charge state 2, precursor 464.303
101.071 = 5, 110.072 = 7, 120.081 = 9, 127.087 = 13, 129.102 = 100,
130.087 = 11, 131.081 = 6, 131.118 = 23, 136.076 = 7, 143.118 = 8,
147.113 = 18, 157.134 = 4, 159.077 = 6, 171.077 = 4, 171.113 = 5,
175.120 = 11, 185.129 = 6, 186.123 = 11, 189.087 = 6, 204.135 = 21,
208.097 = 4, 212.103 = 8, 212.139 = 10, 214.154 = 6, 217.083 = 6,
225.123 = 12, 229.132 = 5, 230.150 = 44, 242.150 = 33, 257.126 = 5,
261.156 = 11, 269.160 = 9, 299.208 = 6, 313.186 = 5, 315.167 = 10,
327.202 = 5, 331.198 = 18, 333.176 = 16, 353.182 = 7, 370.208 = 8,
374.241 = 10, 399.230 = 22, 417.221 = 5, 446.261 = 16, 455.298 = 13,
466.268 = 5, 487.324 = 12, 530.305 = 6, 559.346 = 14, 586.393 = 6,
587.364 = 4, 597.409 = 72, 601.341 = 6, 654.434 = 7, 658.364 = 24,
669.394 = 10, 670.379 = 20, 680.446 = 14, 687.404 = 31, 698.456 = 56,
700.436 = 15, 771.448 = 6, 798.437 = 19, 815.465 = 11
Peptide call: TKTPVLIR
Assignment confidence: probable, 90%
Mods: none | Molecular formula: C42H78N12O11 | Explained intensity: 28% | Bond coverage: 3 of 7 | Protein: Isoleucine--tRNA ligase, mitochondrial (Iars2, Q8BIJ6) | Protein positions: 469-476 | Measured neutral mass: 926.591 Da | Residues whose order the peaks leave open: T1-K2, P4-I7
Interpreted peaks:
175.12 y1
212.14 b2-H2O
230.15 b2
299.21 y5^2
313.19 b3-H2O
327.20 internal KTP
331.20 b3
455.30 precursor-H2O^2
597.41 y5
680.45 y6-H2O
698.46 y6
Probably mixed in: IQQIIEGK (2+), giving y1 147.11, y2 204.14, b2 242.15, y3 333.18, b3 370.21, y4 446.26, y5 559.35, y6 687.40, y7 815.47

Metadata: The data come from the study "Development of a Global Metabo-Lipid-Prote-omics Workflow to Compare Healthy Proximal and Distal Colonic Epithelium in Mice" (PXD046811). Sample source (organism): Mus musculus. Proximal and distal colonic epithelium of healthy wild-type mice were compared using a combined metabolomics, lipidomics and proteomics workflow. Each colon region was sampled from four mice in three biopsies each. The proteomics data are label-free. Experimental condition: genotype: wild type; health: healthy. Protein digestion was performed with trypsin. Mass spectrometer Q Exactive HF-X, fragmentation HCD.